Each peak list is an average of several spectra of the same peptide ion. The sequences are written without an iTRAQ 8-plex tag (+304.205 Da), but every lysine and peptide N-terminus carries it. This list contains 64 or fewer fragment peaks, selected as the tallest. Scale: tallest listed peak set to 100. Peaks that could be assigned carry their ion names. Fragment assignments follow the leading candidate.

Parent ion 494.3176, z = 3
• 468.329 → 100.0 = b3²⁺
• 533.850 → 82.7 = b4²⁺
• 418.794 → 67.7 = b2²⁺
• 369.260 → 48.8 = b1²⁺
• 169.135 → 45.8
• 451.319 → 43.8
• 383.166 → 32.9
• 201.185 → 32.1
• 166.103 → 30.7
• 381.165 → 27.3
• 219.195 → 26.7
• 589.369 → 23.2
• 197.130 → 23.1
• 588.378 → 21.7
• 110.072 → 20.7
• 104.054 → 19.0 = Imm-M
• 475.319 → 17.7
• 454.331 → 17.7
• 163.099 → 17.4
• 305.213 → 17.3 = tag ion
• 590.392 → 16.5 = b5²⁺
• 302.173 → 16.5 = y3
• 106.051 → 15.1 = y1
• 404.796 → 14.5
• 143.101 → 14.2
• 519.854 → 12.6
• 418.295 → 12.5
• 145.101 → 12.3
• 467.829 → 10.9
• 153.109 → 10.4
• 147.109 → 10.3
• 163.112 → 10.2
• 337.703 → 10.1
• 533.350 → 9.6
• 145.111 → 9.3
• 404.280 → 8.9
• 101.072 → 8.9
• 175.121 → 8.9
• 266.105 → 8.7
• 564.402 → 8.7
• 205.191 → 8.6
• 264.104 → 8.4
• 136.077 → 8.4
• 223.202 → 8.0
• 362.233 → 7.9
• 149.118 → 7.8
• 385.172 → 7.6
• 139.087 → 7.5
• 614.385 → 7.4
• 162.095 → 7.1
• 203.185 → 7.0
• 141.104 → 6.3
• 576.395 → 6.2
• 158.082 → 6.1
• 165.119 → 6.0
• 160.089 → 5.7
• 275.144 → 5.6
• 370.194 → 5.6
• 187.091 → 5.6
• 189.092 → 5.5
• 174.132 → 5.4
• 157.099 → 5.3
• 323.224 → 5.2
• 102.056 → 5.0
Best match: KVVMIPVS (0.99)
Molecular formula: C54[13C]14H121N15[15N]2O16S; Monoisotopic mass: 1479.9308 Da; Explained intensity: 35%; From protein: Glutathione S-transferase GstB (gstB, P0ACA7); Residues: 201-208; Species: Escherichia coli; Order not shown by the fragments: P6-V7

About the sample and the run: Organism: Escherichia coli. The fragmentation method was HCD.